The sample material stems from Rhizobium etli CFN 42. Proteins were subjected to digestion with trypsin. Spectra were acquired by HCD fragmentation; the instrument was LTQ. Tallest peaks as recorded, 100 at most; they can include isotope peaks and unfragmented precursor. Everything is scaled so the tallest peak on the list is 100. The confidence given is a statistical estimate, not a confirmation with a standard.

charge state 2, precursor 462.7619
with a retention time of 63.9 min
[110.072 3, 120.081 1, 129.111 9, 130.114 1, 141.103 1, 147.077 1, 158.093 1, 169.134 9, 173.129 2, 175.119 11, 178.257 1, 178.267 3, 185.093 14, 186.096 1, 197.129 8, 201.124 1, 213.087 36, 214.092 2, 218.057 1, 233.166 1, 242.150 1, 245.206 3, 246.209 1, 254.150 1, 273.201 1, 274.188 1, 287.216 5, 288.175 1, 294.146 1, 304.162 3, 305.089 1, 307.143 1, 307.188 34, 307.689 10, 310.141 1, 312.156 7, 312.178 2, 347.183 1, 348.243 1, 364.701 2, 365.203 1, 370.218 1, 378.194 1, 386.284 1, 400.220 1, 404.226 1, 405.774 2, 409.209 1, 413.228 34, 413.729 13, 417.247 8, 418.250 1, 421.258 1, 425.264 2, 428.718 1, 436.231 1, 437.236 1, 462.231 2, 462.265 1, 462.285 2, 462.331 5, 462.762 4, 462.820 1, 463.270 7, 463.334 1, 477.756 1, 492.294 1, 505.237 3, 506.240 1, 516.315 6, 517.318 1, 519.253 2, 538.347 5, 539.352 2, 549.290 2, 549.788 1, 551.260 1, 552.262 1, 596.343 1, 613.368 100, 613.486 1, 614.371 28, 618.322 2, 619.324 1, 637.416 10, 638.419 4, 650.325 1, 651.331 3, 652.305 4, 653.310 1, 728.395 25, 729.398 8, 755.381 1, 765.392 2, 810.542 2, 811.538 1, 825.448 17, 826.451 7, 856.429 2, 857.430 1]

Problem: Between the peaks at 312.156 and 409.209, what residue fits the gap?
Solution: The distance between the peaks is 97.053, which fits the residue mass of proline (P), 97.053.

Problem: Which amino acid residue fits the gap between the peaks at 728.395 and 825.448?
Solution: gap=97.053; residue=proline (P); residue mass=97.053

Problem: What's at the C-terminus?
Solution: Residue: arginine (R).

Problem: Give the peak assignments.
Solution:
175.12 y1+
304.16 y2+
417.25 y3+
516.32 y4+
613.37 y5+
307.19 y5++
728.40 y6+
364.70 y6++
825.45 y7+
413.23 y7++
197.13 b2+
312.16 b3+
409.21 b4+
158.09 y1-NH3+
400.22 y3-NH3+
596.34 y5-NH3+
404.23 y7-H2O++
294.15 b3-H2O+
169.13 a2+
462.76 precursor++
185.09 int(PD-CO)
213.09 int(PD)
310.14 int(PDP)
186.10 int(PD-CO) M+1
214.09 int(PD) M+1
307.69 y5++ M+1
365.20 y6++ M+1
413.73 y7++ M+1
418.25 y3+ M+1
517.32 y4+ M+1
614.37 y5+ M+1
729.40 y6+ M+1
826.45 y7+ M+1

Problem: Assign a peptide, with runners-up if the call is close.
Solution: VPDPVIER
ID confidence: 99%
Not ruled out: -

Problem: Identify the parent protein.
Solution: Probable UDP-glucose 4-epimerase protein (RHE_PF00088, Q2JZK5), residues 269 to 276.

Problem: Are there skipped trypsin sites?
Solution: No.

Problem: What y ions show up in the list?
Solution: y1, y2, y3, y4, y5, y6 and y7.

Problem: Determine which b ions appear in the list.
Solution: b2, b3 and b4.